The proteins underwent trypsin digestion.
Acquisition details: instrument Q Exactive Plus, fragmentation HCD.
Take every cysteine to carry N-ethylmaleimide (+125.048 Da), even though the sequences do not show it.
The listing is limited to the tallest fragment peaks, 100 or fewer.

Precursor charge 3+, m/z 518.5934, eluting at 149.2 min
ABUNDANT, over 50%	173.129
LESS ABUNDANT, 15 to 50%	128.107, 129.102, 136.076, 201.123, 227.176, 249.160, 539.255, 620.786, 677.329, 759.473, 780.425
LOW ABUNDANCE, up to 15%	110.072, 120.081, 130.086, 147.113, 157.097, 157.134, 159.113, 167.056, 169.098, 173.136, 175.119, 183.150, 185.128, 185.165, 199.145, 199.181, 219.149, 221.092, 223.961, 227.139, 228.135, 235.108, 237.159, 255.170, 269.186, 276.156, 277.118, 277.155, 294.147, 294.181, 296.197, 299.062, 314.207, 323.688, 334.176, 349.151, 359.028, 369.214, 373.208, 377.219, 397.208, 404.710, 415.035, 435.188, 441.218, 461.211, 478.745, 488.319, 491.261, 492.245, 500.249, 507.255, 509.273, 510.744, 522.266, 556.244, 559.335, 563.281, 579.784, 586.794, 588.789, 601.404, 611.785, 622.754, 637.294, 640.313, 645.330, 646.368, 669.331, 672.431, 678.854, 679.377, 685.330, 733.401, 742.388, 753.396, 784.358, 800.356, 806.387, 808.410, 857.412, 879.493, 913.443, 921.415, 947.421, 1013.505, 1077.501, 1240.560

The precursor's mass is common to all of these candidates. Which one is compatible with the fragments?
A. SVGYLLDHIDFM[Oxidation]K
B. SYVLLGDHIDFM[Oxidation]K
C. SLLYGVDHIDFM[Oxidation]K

The peptide is SLLYGVDHIDFM[Oxidation]K (C).

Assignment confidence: high, 99%
Matched peaks:
110.072 → Imm-H
120.081 → Imm-F
129.102 → y1-H2O
130.086 → y1-NH3
136.076 → Imm-Y
147.113 → y1
157.097 → internal GV
173.129 → a2
199.181 → internal LL-CO
201.123 → b2
221.092 → internal YG
227.176 → internal LL
249.160 → internal LY-CO
277.155 → internal LY
294.147 → y2
296.197 → b3-H2O
314.207 → b3
334.176 → internal LYG
377.219 → y3-CH4SO
435.188 → internal YGVD
441.218 → y3
461.211 → y7++
478.745 → y8-CH4SO++
492.245 → y4-CH4SO
507.255 → y9-CH4SO++
510.744 → y8++
539.255 → y9++
556.244 → y4
588.789 → y10-CH4SO++
611.785 → y10-H2O++
620.786 → y10++
645.330 → y11-CH4SO++
669.331 → y5
677.329 → y11++
742.388 → y6-CH4SO
806.387 → y6
857.412 → y7-CH4SO
921.415 → y7
1013.505 → y9-CH4SO
1077.501 → y9
1240.560 → y10